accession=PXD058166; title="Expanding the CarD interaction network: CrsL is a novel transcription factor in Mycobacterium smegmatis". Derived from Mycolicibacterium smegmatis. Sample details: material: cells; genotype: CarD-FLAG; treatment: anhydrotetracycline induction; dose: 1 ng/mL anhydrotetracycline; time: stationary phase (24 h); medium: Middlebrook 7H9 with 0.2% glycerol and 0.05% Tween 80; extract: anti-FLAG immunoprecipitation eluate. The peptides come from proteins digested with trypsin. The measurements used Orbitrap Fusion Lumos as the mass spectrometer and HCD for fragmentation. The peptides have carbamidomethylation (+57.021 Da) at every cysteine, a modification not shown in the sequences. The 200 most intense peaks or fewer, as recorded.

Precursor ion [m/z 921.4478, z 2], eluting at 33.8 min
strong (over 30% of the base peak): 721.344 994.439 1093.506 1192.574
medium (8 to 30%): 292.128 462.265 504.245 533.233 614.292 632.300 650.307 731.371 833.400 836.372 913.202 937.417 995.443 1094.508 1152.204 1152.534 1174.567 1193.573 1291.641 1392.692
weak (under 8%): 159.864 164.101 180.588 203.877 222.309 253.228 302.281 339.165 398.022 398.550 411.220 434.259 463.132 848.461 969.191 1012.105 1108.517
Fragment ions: y4 = 462.27 | y7 = 721.34 | y8 = 836.37 | y9 = 937.42 | y10 = 994.44 | y11 = 1093.51 | y12 = 1192.57 | y13 = 1291.64 | y14 = 1392.69 | b6 = 650.31 | y12-H2O = 1174.57 | y16-H2O++ = 833.40 | b5-H2O = 533.23 | b6-H2O = 632.30 | b7-H2O = 731.37 | int YQ = 292.13 | y10 isotope = 995.44 | y11 isotope = 1094.51 | y12 isotope = 1193.57
What it could be:
1. SAYQTVVVGTDGSDSSLR, probability 0.99
Chemical formula: C76H124N22O31 | Explained intensity: 74% | Backbone bonds with an ion: 9 of 17 | Neutral mass: 1840.881 Da | Residues whose order the peaks leave open: S1-Q4, G12-D14, S15-R18